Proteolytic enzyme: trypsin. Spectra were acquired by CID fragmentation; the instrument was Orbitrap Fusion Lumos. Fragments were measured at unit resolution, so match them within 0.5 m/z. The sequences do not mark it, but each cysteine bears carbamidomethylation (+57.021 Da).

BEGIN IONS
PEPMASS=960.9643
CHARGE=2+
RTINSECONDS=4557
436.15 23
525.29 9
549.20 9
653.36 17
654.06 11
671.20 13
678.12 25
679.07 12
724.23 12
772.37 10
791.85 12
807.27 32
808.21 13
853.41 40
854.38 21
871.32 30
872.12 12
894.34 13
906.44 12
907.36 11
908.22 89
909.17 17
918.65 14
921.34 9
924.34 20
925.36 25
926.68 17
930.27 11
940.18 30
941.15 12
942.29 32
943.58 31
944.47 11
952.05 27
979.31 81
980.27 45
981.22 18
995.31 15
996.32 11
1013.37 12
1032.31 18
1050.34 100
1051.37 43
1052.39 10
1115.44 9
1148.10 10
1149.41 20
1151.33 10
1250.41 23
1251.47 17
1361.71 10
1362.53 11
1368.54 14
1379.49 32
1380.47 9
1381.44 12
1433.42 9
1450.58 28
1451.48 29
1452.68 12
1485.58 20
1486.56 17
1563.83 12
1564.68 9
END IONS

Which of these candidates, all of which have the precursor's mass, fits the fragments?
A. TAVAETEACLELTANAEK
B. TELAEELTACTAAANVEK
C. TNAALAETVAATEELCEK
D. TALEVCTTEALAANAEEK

C, i.e. TNAALAETVAATEELCEK.

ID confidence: 99%
Assigned peaks: {"436.15": "y3", "549.20": "y4", "671.20": "b7", "678.12": "y5", "679.07": "y5 13C", "772.37": "b8", "807.27": "y6", "808.21": "y6 13C", "853.41": "y16^2", "871.32": "b9", "872.12": "b9 13C", "908.22": "y7", "909.17": "y7 13C", "924.34": "b10-18", "925.36": "b10-17", "942.29": "b10", "952.05": "p-18^2", "979.31": "y8", "980.27": "y8 13C", "995.31": "b11-18", "1013.37": "b11", "1032.31": "y9-18", "1050.34": "y9", "1051.37": "y9 13C", "1149.41": "y10", "1250.41": "y11", "1251.47": "y11 13C", "1362.53": "y12-17", "1379.49": "y12", "1380.47": "y12 13C", "1450.58": "y13", "1451.48": "y13 13C", "1485.58": "b15", "1486.56": "b15 13C"}